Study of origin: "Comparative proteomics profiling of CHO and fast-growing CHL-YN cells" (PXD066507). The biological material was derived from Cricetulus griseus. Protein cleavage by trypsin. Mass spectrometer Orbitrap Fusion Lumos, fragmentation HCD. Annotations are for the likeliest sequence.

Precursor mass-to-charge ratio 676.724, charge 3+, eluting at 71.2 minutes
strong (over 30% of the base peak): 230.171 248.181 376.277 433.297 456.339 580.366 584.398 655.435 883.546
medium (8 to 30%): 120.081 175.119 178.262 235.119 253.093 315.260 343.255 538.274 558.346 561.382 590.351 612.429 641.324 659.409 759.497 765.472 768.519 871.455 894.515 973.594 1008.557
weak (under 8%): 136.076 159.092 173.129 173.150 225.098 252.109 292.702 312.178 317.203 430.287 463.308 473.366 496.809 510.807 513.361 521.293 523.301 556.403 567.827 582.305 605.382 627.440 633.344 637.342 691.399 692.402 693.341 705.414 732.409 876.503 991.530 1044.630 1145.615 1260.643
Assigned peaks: imm(F) 120.081, y1 175.119, cleaved tag 230.171, y2 312.178, a1 315.260, b1 343.255, b2 456.339, b3 513.361, y4 538.274, b4 612.429, y5 637.342, b5 759.497, y7 871.455, b7 973.594, b8 1044.630
Hits: {"[+229.1629]-IIGVFVDALPHVPEHR": "99%"}
Modifications: a TMT 6/10/11-plex tag on the N-terminus
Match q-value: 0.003
Order taken from the database: V6-D7, P10-H11, P13-E14